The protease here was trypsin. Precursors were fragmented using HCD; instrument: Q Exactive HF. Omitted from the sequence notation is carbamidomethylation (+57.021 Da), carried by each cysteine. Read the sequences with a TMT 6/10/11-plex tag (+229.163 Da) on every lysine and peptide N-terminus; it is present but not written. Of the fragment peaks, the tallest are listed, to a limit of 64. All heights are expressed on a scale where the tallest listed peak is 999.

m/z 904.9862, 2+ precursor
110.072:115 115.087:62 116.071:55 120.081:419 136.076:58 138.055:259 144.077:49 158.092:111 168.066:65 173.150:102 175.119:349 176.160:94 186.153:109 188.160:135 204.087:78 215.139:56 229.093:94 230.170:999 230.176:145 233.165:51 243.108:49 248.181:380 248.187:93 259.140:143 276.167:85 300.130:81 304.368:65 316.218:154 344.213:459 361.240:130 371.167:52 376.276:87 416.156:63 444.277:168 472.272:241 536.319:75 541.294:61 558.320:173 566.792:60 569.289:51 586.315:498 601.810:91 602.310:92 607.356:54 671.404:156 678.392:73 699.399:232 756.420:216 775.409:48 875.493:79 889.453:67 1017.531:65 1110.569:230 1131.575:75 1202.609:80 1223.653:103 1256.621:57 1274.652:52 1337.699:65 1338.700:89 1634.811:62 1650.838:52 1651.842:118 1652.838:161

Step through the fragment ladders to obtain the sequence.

The precursor ion at m/z 904.9862 carries charge 2+, so its neutral mass is 1807.958 Da.

Series: y; read from: C-terminus; start: water plus a proton (19.018):
y1 175.119: +156.101 = R
y2 276.167: +101.048 = T
y4 536.319: +260.152 = a gap that may be F + L/I (this step gives no order)
y5 607.356: +71.037 = A
y6 678.392: +71.036 = A
y? 1110.569: +432.177 = a gap, left open
y? 1223.653: +113.084 = L/I
y? 1337.699: +114.046 = N
Between the last y ion and the whole peptide (MH+): 471.27 = a gap that may be N + Q, after taking off the terminal +229.16 (this step gives no order)

b series, N-terminal end first, starting from the mass of a proton (1.007):
b1 344.213: +343.206 = N with the terminal +229.16
b2 472.272: +128.059 = Q
b3 586.315: +114.043 = N
b4 699.399: +113.084 = L/I
b5 756.420: +57.021 = G
b7 1017.531: +261.111 = a gap that may be F + N (this step gives no order)
b8 1131.575: +114.044 = N
b9 1202.609: +71.034 = A

Combined: NQNLG[261.111]NAA[260.152]TR. These steps give only the mass of each gap. Mass does not tell L from I, so L stands for either.

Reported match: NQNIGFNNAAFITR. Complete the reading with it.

Gap 261.111 -> FN (261.111)
Gap 260.152 -> FI (260.152)
The whole peptide comes to 1807.953 Da, against 1807.958 measured.

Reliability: confident, 99%
Fragment assignments:
* 120.081 = imm F
* 158.092 = y1-NH3
* 175.119 = y1
* 215.139 = int IT
* 229.093 = int NN
* 230.170 = tag ion
* 243.108 = int QN
* 259.140 = y2-NH3
* 276.167 = y2
* 300.130 = int NNA
* 316.218 = a1
* 344.213 = b1
* 371.167 = int NNAA
* 444.277 = a2
* 472.272 = b2
* 536.319 = y4
* 558.320 = a3
* 569.289 = b3-NH3
* 586.315 = b3
* 607.356 = y5
* 671.404 = a4
* 678.392 = y6
* 699.399 = b4
* 756.420 = b5
* 775.409 = y7-NH3
* 889.453 = y8-NH3
* 1017.531 = b7
* 1110.569 = y10
* 1131.575 = b8
* 1202.609 = b9
* 1223.653 = y11
* 1256.621 = b10-NH3
* 1337.699 = y12
* 1338.700 = y12 isotope